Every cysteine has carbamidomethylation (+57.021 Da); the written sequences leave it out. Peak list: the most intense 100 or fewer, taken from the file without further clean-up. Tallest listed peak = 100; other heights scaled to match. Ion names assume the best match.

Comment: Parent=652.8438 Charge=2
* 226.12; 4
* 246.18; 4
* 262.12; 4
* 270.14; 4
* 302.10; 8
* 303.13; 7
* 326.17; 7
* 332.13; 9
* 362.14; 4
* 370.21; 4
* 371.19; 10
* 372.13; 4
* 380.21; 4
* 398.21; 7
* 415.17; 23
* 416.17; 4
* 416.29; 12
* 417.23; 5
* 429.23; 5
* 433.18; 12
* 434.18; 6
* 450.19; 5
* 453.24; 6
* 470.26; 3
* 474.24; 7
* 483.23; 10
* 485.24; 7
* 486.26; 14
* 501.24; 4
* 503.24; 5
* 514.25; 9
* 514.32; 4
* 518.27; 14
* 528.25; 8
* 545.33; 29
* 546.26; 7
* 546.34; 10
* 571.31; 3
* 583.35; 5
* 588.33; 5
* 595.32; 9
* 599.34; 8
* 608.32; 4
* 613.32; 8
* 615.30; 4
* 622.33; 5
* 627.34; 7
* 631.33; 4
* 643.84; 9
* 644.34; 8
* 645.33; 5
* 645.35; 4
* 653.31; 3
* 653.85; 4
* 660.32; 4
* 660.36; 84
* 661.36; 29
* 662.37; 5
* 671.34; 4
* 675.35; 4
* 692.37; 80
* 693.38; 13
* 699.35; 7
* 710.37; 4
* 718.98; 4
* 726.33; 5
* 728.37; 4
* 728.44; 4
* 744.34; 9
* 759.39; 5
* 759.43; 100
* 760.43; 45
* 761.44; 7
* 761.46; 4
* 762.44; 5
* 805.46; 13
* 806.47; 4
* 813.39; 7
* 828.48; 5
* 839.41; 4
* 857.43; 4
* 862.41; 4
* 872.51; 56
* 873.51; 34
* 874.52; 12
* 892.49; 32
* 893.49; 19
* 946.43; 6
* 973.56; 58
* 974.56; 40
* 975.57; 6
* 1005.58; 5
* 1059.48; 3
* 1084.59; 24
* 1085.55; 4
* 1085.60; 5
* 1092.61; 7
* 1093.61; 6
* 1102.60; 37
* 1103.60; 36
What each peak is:
  246.18 y2
  416.29 y4
  545.33 y5
  660.36 y6
  759.43 y7
  380.21 y7++
  872.51 y8
  362.14 b3
  433.18 b4
  546.26 b5
  645.33 b6
  946.43 b9
  1059.48 b10
  608.32 y11-H2O++
  415.17 b4-H2O
  528.25 b5-H2O
  518.27 a5
  643.84 parent-H2O++
  302.10 int(DEG)
  434.18 b4 13C
  546.34 y5 13C
  644.34 parent-H2O++ 13C
  661.36 y6 13C
  662.37 y6 13C2
  760.43 y7 13C
  761.44 y7 13C2
  762.44 y7 13C3
  873.51 y8 13C
  874.52 y8 13C2
Best match: AM[Oxidation]E[Methyl]ALVDEGLVK - strong, 90%
Mods: oxidation on M2 and methylation on E3
Elemental formula: C56H97N13O20S
Theoretical neutral mass: 1303.6694 Da
Mass error: +2.8 ppm
Share of listed intensity explained: 45%
Backbone bonds with an ion: 8 of 11
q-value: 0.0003
Precursor neutral mass: 1303.673 Da

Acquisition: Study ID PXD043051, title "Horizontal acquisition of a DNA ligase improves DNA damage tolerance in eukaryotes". Organism(s): Adineta vaga. The sample: material: whole animal soluble protein extract. Cleavage enzyme: trypsin. Tandem mass spectra were obtained on timsTOF Pro.